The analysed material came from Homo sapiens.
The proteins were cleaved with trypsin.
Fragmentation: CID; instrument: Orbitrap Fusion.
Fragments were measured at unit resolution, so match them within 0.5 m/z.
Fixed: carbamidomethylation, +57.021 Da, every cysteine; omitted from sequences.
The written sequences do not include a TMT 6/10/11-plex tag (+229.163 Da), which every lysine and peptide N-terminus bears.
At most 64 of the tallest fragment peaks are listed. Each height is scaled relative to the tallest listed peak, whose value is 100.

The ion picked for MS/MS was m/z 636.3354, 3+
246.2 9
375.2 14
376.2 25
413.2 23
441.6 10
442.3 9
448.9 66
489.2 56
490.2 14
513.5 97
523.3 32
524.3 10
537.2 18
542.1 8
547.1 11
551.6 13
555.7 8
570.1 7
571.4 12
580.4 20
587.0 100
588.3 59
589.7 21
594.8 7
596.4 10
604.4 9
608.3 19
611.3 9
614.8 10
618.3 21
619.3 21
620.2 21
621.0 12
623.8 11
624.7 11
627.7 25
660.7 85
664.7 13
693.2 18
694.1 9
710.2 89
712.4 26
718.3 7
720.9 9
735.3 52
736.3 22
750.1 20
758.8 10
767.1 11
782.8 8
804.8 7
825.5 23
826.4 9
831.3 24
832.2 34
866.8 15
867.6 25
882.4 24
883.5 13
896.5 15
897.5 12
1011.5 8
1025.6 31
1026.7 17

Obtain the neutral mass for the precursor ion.
Subtract 1.00728 from the m/z and multiply the result by 3: 1905.984 Da.

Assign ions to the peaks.
246.2 [y2], 375.2 [y3], 489.2 [y4], 588.3 [y5], 735.3 [y6], 882.4 [y7], 1011.5 [y8], 542.1 [y9(2+)], 712.4 [b4], 825.5 [b5], 896.5 [b6], 448.9 [b6(2+)], 1025.6 [b7], 513.5 [b7(2+)], 587.0 [b8(2+)], 660.7 [b9(2+)], 710.2 [b10(2+)], 767.1 [b11(2+)], 831.3 [b12(2+)], 718.3 [y6-NH3], 490.2 [y4 13C], 736.3 [y6 13C], 826.4 [b5 13C], 883.5 [y7 13C], 1026.7 [b7 13C]

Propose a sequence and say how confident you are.
TAFYLAEFFVNEAR
ID confidence: 0.99

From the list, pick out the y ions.
y2, y3, y4, y5, y6, y7, y8 and y9.

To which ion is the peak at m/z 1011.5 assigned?
That's y8 at m/z 1011.5, in other words the last 8 residues (EFFVNEAR), charge 1+.

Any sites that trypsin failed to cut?
No.